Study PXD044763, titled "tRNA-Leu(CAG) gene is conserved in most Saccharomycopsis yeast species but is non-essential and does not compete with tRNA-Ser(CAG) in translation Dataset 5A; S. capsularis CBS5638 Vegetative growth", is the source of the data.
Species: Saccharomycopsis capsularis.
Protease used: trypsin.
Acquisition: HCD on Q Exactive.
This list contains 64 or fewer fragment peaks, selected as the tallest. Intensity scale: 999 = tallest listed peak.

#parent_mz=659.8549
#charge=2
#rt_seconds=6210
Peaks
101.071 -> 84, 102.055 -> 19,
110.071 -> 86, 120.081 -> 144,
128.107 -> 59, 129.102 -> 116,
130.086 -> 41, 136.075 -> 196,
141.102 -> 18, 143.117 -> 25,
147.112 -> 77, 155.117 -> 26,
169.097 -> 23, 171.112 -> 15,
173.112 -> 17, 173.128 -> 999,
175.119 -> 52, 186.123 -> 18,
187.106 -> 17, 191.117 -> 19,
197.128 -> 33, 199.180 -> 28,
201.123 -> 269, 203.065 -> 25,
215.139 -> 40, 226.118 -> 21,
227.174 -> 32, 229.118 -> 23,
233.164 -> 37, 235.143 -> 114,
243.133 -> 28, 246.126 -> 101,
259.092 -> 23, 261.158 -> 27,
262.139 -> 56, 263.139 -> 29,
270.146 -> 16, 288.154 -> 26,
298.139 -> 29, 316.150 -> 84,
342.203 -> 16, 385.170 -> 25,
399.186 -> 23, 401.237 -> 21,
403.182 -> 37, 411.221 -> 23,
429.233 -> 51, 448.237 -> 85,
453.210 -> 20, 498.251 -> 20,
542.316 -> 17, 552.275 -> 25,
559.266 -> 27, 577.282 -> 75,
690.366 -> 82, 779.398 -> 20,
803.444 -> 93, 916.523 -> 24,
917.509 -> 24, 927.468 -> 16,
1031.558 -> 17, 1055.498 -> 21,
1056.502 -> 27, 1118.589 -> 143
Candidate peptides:
1. TVSDILIESVDK (high, 99%)
Formula: C57H99N13O22
Calculated mass: 1317.7028 Da
Cleavages seen: 9 of 11
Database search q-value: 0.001
Protein: Ylh47 protein (DASC09_059450, A0AAV5QV84)
Location: 193-204
Observed mass: 1317.695 Da
Order not fixed by the main ion series: T1-V2, S9-V10
Peak labels: 147.112 [y1]; 262.139 [y2]; 448.237 [y4]; 577.282 [y5]; 690.366 [y6]; 803.444 [y7]; 916.523 [y8]; 1031.558 [y9]; 1118.589 [y10]; 201.123 [b2]; 288.154 [b3]; 403.182 [b4]; 129.102 [y1-H2O]; 130.086 [y1-NH3]; 559.266 [y5-H2O]; 270.146 [b3-H2O]; 385.170 [b4-H2O]; 498.251 [b5-H2O]; 173.128 [a2]; 169.097 [int. VS-H2O]; 187.106 [int. VS]; 199.180 [int. IL-CO]; 203.065 [int. SD]; 215.139 [int. IE-CO]; 227.174 [int. IL]; 229.118 [int. DI]; 243.133 [int. IE]; 298.139 [int. SDI-H2O]; 316.150 [int. SDI]; 342.203 [int. DIL]; 429.233 [int. SDIL]; 102.055 [immonium E]